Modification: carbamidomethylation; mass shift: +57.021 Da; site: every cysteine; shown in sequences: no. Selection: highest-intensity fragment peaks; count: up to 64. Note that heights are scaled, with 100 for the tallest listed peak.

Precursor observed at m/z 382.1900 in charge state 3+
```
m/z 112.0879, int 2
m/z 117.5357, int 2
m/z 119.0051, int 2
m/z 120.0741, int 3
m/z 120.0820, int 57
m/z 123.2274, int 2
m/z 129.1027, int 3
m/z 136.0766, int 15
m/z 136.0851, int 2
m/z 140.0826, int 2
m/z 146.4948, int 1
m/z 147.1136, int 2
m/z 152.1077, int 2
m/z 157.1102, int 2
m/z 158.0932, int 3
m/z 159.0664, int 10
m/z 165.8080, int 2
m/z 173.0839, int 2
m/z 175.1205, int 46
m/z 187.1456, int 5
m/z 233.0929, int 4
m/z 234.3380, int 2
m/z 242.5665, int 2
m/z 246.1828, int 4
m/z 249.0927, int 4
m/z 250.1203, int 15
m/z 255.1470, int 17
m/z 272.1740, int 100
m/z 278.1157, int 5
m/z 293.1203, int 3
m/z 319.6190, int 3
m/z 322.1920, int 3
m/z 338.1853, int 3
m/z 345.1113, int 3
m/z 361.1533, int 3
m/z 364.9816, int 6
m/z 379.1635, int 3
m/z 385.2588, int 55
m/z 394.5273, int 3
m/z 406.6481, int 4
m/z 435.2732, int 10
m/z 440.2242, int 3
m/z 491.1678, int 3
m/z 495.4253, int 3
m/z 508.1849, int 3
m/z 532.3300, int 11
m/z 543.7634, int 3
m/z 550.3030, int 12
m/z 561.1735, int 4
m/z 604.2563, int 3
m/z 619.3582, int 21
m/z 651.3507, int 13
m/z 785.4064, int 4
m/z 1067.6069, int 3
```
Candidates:
- NYTM[Oxidation]SFLPR 0.99
Mods: oxidation on M4
Mass error: +8.6 ppm
Share of listed intensity explained: 72%
Precursor neutral mass: 1143.548 Da
Order not fixed by the main ion series: N1-Y2
Annotated peaks: 175.1205 [y(1)] | 272.1740 [y(2)] | 385.2588 [y(3)] | 532.3300 [y(4)] | 619.3582 [y(5)] | 278.1157 [b(2)] | 379.1635 [b(3)] | 157.1102 [y(1)-18] | 158.0932 [y(1)-17] | 255.1470 [y(2)-17] | 361.1533 [b(3)-18] | 508.1849 [b(4)-18] | 250.1203 [a(2)] | 249.0927 [int(TM[Oxidation])] | 112.0879 [imm. R-17] | 120.0820 [imm. F] | 136.0766 [imm. Y]

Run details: This one is from Homo sapiens. Proteins were digested with trypsin. Tandem mass spectra were obtained by HCD.